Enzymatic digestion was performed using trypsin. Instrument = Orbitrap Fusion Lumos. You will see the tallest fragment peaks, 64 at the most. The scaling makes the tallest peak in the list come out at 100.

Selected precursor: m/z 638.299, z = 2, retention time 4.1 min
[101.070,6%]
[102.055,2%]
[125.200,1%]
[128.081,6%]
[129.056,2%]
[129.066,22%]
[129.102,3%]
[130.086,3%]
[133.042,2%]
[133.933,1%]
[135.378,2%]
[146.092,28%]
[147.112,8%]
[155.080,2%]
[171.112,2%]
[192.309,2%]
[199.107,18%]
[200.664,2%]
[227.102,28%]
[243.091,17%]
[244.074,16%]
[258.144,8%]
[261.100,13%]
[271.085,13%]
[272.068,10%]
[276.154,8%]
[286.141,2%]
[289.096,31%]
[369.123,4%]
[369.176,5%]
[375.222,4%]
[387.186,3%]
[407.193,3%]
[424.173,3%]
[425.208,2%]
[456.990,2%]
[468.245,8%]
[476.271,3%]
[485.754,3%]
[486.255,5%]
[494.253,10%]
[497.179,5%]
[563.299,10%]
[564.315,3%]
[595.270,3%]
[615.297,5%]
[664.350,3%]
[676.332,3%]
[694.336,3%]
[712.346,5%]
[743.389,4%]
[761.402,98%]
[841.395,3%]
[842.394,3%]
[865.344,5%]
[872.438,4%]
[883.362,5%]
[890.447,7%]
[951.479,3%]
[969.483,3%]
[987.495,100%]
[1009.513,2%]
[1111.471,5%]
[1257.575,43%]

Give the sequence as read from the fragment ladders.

The precursor's neutral mass is 1274.583 Da, given m/z 638.299 and charge 2+.

y-ion series, C-terminus onward, starting at 19.018 (water plus a proton):
y1 147.112: +128.094 = K
y2 276.154: +129.042 = E
y3 375.222: +99.068 = V
y4 476.271: +101.049 = T
y5 563.299: +87.028 = S
y6 664.350: +101.051 = T
y7 761.402: +97.052 = P
y8 890.447: +129.045 = E
y9 987.495: +97.048 = P
What remains between the final y ion and the whole peptide (MH+)? 288.10 = a gap that may be C(+57.02) + Q (this step gives no order)

The steps fix [288.10 Da]PEPTSTVEK, where a mass stands for residues that they leave open.

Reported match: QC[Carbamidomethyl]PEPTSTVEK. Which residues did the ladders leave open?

288.10 Da is QC[Carbamidomethyl], whose residues add up to 288.089.
Calculated mass 1274.581 Da; observed 1274.583 Da.

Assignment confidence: 0.99
Ions assigned: 987.495 = y9, 761.402 = y7, 289.096 = b2, 227.102 = int PE, 199.107 = int PT, 261.100 = a2, 271.085 = b2-18, 494.253 = y9^2, 272.068 = b2-17, 563.299 = y5, 258.144 = y2-18, 276.154 = y2, 147.112 = y1, 890.447 = y8, 101.070 = a1, 883.362 = b8-18, 497.179 = b4-18, 486.255 = int PTSTV, 615.297 = int PTSTVE, 1111.471 = b10-18, 872.438 = y8-18, 369.123 = b3-17, 375.222 = y3, 743.389 = y7-18, 476.271 = y4, 129.102 = y1-18, 130.086 = y1-17, 664.350 = y6, 969.483 = y9-18, 387.186 = int PTST, 133.042 = immonium C(cam), 286.141 = int PTS, 171.112 = int PT-28, 102.055 = immonium E